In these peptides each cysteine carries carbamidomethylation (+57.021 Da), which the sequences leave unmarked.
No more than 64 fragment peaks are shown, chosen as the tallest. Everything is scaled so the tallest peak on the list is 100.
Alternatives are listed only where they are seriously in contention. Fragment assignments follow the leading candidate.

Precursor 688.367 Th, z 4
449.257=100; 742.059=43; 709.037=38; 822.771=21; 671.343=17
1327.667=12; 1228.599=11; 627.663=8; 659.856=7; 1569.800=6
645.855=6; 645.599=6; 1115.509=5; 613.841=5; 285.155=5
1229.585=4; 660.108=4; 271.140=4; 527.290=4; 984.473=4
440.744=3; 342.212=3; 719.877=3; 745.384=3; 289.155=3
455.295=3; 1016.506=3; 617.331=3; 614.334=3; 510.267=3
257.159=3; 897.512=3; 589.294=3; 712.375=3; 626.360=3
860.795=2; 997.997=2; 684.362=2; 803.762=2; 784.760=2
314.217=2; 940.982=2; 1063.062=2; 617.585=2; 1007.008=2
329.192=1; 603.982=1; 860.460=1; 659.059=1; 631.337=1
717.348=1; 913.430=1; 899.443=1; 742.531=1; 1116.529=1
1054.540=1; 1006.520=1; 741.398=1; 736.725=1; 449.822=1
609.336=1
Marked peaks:
| m/z | ion |
|---|---|
| 329.192 | y3 +PGR |
| 897.512 | y8 |
| 449.257 | y8 2+ |
| 613.841 | y11 2+ +TLD |
| 671.343 | y12 2+ +D |
| 719.877 | y13 2+ +P |
| 603.982 | y16 3+ +TNR |
| 940.982 | y17 2+ +A |
| 627.663 | y17 3+ |
| 1006.520 | y18 2+ +M |
| 1063.062 | y19 2+ +L |
| 709.037 | y19 3+ |
| 742.059 | y20 3+ +V |
| 822.771 | y21 3+ +K(gg) |
| 617.331 | y21 4+ |
| 860.460 | y22 3+ +I |
| 645.599 | y22 4+ |
| 285.155 | b3 +GNI |
| 527.290 | b4 +K(gg) |
| 626.360 | b5 +V |
| 712.375 | b19 3+ |
| 440.744 | y8-NH3 2+ |
| 997.997 | y18-NH3 2+ |
| 1054.540 | y19-NH3 2+ |
| 510.267 | b4-NH3 |
| 609.336 | b5-NH3 |
| 257.159 | a3 |
| 314.217 | int(K(gg)V-CO) |
| 342.212 | int(K(gg)V) |
| 455.295 | int(IK(gg)V) |
| 617.585 | y21 4+ iso1 |
| 645.855 | y22 4+ iso1 |
| 860.795 | y22 3+ iso1 |
Best hit: GNIK(gg)VLMATNRPDTLDPALMRPGR - secure, 99%
Modified residues: a diglycine remnant of ubiquitin on K4 | Formula: C116H200N38O35S2 | Theoretical neutral mass: 2749.4480 Da | Matched intensity: 77% | Bond coverage: 13 of 23 | From protein: 26S proteasome regulatory subunit 7 (Psmc2, P46471) | Protein positions: 313-336 | Protein's organism: Mus musculus | Observed mass: 2749.439 Da

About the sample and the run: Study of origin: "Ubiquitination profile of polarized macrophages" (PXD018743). Species: Mus musculus. Sample conditions: material: macrophages; treatment: vehicle (PBS); extract: K-ε-GG ubiquitin remnant peptide enrichment. The peptides result from digestion with trypsin. MS/MS on Q Exactive, fragmentation by HCD.